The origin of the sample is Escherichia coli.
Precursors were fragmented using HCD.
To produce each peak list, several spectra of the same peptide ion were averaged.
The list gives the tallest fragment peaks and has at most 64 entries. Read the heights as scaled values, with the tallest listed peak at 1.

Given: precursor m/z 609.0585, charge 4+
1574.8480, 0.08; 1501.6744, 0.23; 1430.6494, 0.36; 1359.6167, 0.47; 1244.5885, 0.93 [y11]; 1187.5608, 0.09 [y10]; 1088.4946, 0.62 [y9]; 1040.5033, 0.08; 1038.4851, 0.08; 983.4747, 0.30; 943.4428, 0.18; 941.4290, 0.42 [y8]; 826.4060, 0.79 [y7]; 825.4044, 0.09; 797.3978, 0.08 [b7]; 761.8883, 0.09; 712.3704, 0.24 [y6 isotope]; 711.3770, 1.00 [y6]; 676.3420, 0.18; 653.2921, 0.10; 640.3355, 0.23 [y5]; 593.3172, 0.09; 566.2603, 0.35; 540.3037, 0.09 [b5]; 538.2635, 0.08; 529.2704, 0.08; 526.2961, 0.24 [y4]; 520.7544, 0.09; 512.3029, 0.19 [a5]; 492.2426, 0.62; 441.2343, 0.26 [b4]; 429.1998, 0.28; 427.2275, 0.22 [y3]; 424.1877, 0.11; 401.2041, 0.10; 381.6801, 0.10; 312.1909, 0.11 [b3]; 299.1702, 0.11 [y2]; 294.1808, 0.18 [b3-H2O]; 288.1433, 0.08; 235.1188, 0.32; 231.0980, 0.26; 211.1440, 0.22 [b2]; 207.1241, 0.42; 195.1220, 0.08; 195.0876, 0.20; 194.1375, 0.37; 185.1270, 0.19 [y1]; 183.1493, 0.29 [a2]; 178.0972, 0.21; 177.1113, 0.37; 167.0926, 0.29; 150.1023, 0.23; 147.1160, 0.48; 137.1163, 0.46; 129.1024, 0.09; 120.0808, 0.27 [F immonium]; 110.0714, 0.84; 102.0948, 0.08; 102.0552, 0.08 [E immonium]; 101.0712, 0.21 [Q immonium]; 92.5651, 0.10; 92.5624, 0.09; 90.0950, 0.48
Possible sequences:
1. PLTEVEQK(+8.01)AANGVFDDANVQNR(+10.01) - secure, 99%
Modified residues: a heavy SILAC label on K8 and a heavy SILAC label on R22; Formula: C90[13C]12H163N25[15N]6O37; Calculated mass: 2432.2051 Da; Explained intensity: 42%; Organism: Escherichia coli; Order taken from the database: P1-L2, E6-Q7, K8-N11